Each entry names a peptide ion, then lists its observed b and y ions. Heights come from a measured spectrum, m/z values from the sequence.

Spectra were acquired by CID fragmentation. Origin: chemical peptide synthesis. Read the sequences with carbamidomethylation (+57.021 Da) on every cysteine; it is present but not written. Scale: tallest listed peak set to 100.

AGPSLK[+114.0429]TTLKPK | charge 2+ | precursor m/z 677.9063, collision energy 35
613.877 | 100% y(10)++
668.373 | 73% b(6)
983.552 | 49% b(9)
1111.647 | 35% b(10)
929.578 | 32% y(7)
244.166 | 29% y(2)
642.388 | 20% y(11)++
604.854 | 18% b(11)++
687.440 | 17% y(6)
372.261 | 16% y(3)
586.392 | 13% y(5)
226.119 | 10% b(3)
769.420 | 9% b(7)
1042.662 | 8% y(8)
521.835 | 6% y(8)++
870.468 | 6% b(8)
426.235 | 5% b(5)
485.345 | 5% y(4)
565.351 | 4% y(9)++
1129.694 | 4% y(9)
556.327 | 3% b(10)++
1226.747 | 3% y(10)
1208.700 | 2% b(11)
465.293 | 1% y(7)++
492.280 | 1% b(9)++

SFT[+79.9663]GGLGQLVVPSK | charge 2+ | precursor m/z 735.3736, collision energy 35
331.198 | 100% y(3)
430.266 | 55% y(4)
1139.550 | 54% b(11)
827.499 | 24% y(8)
642.419 | 18% y(6)
1040.481 | 18% b(10)
828.329 | 10% b(8)
1054.625 | 10% y(11)
529.334 | 9% y(5)
643.249 | 6% b(6)
700.270 | 6% b(7)
940.583 | 5% y(9)
416.122 | 4% b(3)
770.477 | 4% y(7)
997.604 | 4% y(10)
234.145 | 3% y(2)
527.816 | 3% y(11)++
530.165 | 3% b(5)
941.413 | 3% b(9)
235.108 | 2% b(2)
414.253 | 2% y(8)++
473.143 | 2% b(4)
1235.640 | 2% y(12)
1236.602 | 2% b(12)
1323.634 | 2% b(13)
385.742 | 1% y(7)++

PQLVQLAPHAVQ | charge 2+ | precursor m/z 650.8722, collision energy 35
551.294 | 100% y(5)
528.303 | 92% b(10)++
577.838 | 88% b(11)++
622.331 | 69% y(6)
750.451 | 58% b(7)
679.414 | 34% b(6)
1075.626 | 30% y(10)
962.542 | 27% y(9)
438.271 | 25% b(4)
863.473 | 25% y(8)
339.203 | 24% b(3)
735.415 | 24% y(7)
492.785 | 22% b(9)++
1154.668 | 19% b(11)
566.330 | 18% b(5)
226.119 | 17% b(2)
1055.600 | 13% b(10)
454.241 | 11% y(4)
847.504 | 11% b(8)
602.346 | 10% y(11)++
984.562 | 9% b(9)
368.211 | 4% y(7)++
246.145 | 3% y(2)
317.182 | 3% y(3)
538.317 | 3% y(10)++
481.775 | 1% y(9)++

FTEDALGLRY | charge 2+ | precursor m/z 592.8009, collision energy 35
508.288 | 100% y(4)
502.264 | 72% b(9)++
936.479 | 46% y(8)
621.372 | 43% y(5)
493.193 | 31% b(4)
677.314 | 29% b(6)
338.182 | 27% y(2)
807.436 | 24% y(7)
692.409 | 17% y(6)
249.123 | 15% b(2)
564.230 | 14% b(5)
1003.521 | 14% b(9)
451.266 | 13% y(3)
847.420 | 12% b(8)
519.267 | 5% y(9)++
734.336 | 5% b(7)
1037.526 | 5% y(9)
468.743 | 4% y(8)++
182.081 | 3% y(1)
378.166 | 3% b(3)
346.708 | 2% y(6)++

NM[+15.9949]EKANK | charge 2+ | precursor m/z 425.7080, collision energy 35
589.330 | 100% y(5)
262.086 | 55% b(2)
368.687 | 55% y(6)++
391.128 | 45% b(3)
590.260 | 45% b(5)
332.193 | 40% y(3)
704.303 | 40% b(6)
460.288 | 30% y(4)
261.156 | 25% y(2)
147.113 | 20% y(1)
519.223 | 15% b(4)
736.366 | 10% y(6)
295.169 | 5% y(5)++

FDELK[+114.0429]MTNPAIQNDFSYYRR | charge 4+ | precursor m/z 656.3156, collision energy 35
510.588 | 100% y(12)+++
765.378 | 74% y(12)++
681.333 | 34% y(10)++
822.400 | 31% y(13)++
624.791 | 28% y(9)++
706.678 | 23% y(16)+++
716.852 | 21% y(11)++
625.965 | 20% y(15)+++
548.602 | 19% y(13)+++
547.253 | 15% b(8)++
787.387 | 13% y(18)+++
505.229 | 11% b(4)
631.298 | 10% b(10)++
744.379 | 10% y(5)
747.367 | 10% b(5)
825.729 | 9% y(19)+++
263.103 | 8% b(2)
582.285 | 8% y(14)+++
872.924 | 8% y(14)++
392.145 | 7% b(3)
560.762 | 7% y(8)++
878.408 | 7% b(6)
1093.498 | 7% b(8)
446.227 | 6% y(6)++
938.444 | 5% y(15)++
374.187 | 4% b(5)++
490.231 | 4% b(7)++
979.455 | 4% b(7)
454.558 | 2% y(10)+++
595.779 | 2% b(9)++
687.840 | 2% b(11)++
478.237 | 1% y(11)+++
503.741 | 1% y(7)++
891.447 | 1% y(6)
939.938 | 1% b(15)++

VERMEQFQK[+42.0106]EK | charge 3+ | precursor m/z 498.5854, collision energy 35
849.446 | 100% y(6)
489.748 | 92% y(7)++
446.261 | 64% y(3)
460.718 | 62% b(7)++
574.320 | 57% y(4)
633.319 | 54% y(9)++
721.388 | 53% y(5)
387.184 | 50% b(6)++
697.840 | 40% y(10)++
361.198 | 38% y(5)++
773.361 | 29% b(6)
674.322 | 21% b(10)++
645.302 | 19% b(5)
524.748 | 18% b(8)++
147.113 | 15% y(1)
609.800 | 15% b(9)++
425.227 | 14% y(6)++
229.118 | 11% b(2)
276.155 | 11% y(2)
385.219 | 11% b(3)
323.155 | 10% b(5)++
516.260 | 6% b(4)
555.268 | 4% y(8)++
920.429 | 4% b(7)
258.634 | 3% b(4)++
287.663 | 3% y(4)++

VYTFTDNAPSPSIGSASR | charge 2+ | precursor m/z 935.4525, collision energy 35
958.495 | 100% y(10)
912.410 | 27% b(8)
774.410 | 26% y(8)
477.242 | 14% y(5)
1029.532 | 13% y(11)
1096.495 | 7% b(10)
1143.575 | 7% y(12)
1258.602 | 6% y(13)
1359.650 | 6% y(14)
1393.663 | 5% b(13)
590.326 | 4% y(6)
753.863 | 4% y(15)++
841.373 | 3% b(7)
861.442 | 3% y(9)
727.330 | 2% b(6)
1608.754 | 2% b(16)
420.220 | 1% y(4)
1280.579 | 1% b(12)
1506.718 | 1% y(15)

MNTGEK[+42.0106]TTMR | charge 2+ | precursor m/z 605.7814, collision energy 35
965.472 | 100% y(8)
864.424 | 77% y(7)
508.255 | 55% y(4)
678.360 | 54% y(5)
483.240 | 50% y(8)++
540.261 | 38% y(9)++
246.091 | 32% b(2)
407.207 | 30% y(3)
347.138 | 24% b(3)
807.403 | 20% y(6)
306.159 | 18% y(2)
533.202 | 14% b(5)
703.308 | 14% b(6)
1079.515 | 11% y(9)
1036.444 | 9% b(9)
432.716 | 6% y(7)++
905.403 | 6% b(8)
518.726 | 5% b(9)++
804.356 | 5% b(7)
404.160 | 4% b(4)
175.119 | 3% y(1)
339.684 | 2% y(5)++

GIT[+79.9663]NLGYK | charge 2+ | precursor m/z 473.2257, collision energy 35
775.339 | 100% y(6)
367.198 | 44% y(3)
444.715 | 34% y(7)++
594.325 | 23% y(5)
171.113 | 20% b(2)
310.176 | 16% y(2)
352.127 | 12% b(3)
480.282 | 12% y(4)
147.113 | 10% y(1)
799.339 | 10% b(7)
579.254 | 9% b(5)
466.170 | 8% b(4)
636.275 | 6% b(6)
388.173 | 3% y(6)++
297.666 | 2% y(5)++

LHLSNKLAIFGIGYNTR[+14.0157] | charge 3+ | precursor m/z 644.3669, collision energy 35
624.310 | 100% y(5)
840.975 | 81% y(15)++
569.343 | 73% b(10)++
597.853 | 71% b(11)++
794.416 | 60% y(7)
682.906 | 48% b(13)++
567.289 | 42% y(4)
654.395 | 41% b(12)++
495.808 | 34% b(9)++
941.484 | 29% y(8)
784.433 | 26% y(14)++
737.394 | 22% y(6)
251.150 | 19% b(2)
764.438 | 15% b(14)++
471.246 | 13% y(8)++
619.848 | 13% y(11)++
990.609 | 12% b(9)
877.525 | 11% b(8)
364.234 | 10% b(3)
404.225 | 10% y(3)
683.896 | 7% y(12)++
527.788 | 6% y(9)++
565.309 | 5% b(5)
693.404 | 5% b(6)
740.917 | 5% y(13)++
909.505 | 5% y(16)++
290.182 | 4% y(2)
369.201 | 4% y(6)++
397.711 | 4% y(7)++
871.983 | 4% b(16)++
189.135 | 3% y(1)
439.266 | 3% b(8)++
451.266 | 3% b(4)
563.306 | 3% y(10)++
806.488 | 3% b(7)
821.459 | 3% b(15)++
1054.568 | 3% y(9)
226.137 | 2% b(4)++
347.206 | 2% b(6)++
403.748 | 2% b(7)++
1125.605 | 2% y(10)
1137.678 | 2% b(10)
1194.699 | 2% b(11)
312.659 | 1% y(5)++